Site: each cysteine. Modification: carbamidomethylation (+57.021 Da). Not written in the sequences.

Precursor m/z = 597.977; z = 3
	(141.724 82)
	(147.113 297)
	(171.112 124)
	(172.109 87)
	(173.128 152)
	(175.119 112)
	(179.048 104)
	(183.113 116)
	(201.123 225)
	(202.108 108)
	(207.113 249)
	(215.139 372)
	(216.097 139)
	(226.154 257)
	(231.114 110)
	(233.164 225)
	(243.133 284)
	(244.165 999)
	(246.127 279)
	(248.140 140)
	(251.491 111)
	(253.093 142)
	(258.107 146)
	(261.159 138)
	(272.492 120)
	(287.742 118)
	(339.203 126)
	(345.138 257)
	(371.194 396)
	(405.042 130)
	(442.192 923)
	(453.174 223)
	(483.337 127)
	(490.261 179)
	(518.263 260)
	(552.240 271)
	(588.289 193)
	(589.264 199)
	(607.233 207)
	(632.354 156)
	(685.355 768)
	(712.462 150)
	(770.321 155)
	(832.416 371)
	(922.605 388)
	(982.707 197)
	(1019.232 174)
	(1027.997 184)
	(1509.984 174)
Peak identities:
147.113 → y1 +K
244.165 → y2 +P
588.289 → y5 +TQD
685.355 → y6 +P
832.416 → y7 +F
243.133 → b2 +IE
371.194 → b3 +Q
518.263 → b4 +F
226.154 → y2-H2O
215.139 → a2
345.138 → internal TQD
442.192 → internal PTQD
Candidates:
1. IEQFIESIFPTQDPK | very high
Mods: none
Chemical formula: C83H126N18O26
Calculated mass: 1790.9091 Da
Backbone bonds with an ion: 8 of 14
Source protein: Squalene synthase (MMYC01_202557, A0A175W7X6)
Residues: 377-391
Observed mass: 1790.909 Da
Order not shown by the fragments: I1-E2, I5-I8, T11-D13

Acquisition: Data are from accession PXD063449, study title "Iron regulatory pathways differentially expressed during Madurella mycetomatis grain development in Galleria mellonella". This sample is of Madurella mycetomatis origin. Recorded for this sample: strain: MM55; material: mycelia; treatment: iron limitation; time: 7 days; medium: iron-deplete yeast nitrogen base with glucose and glutamine, pH 6.5; extract: SDS lysate, FASP tryptic digest. The proteins had been digested by trypsin. Mass spectrometer: Q Exactive. Fragmentation method: HCD.